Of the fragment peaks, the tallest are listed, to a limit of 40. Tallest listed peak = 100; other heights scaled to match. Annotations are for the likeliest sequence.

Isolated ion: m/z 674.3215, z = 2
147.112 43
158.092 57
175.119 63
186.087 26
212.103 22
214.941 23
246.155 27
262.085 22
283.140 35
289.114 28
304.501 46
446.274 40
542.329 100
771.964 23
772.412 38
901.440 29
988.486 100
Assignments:
147.112,y1
542.329,y5
772.412,y7
988.486,y9
289.114,b3
158.092,NA-CO internal
186.087,NA internal
212.103,PN internal
283.140,PNA internal
Sequence: SSNASETEPNAIK, probability 90%
PTMs: none | Elemental formula: C54H90N16O24 | Calculated mass: 1346.6314 Da | Bond coverage: 5 of 12 | Protein: Probable JmjC domain-containing histone demethylation protein 2C (JMJD1C, Q15652) | Position in protein: 1496-1508 | Precursor neutral mass: 1346.628 Da

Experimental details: The sample comes from Homo sapiens. The study tests a T2A self-cleaving peptide and a non-cleavable mutant as matched controls for TurboID proximity labeling, so that the protein of interest is present in both experimental and control setups. It is applied to find interactors of the glucocorticoid receptor and the SARS-CoV-2 nucleocapsid and NSP7 proteins in doxycycline-inducible human cells. Sample details: material: cells; extract: streptavidin pull-down of biotinylated proteins. The peptides result from digestion with trypsin. Mass spectrometer: Q Exactive HF. Processing: isotope clusters collapsed and converted to charge 1; other peaks left as measured.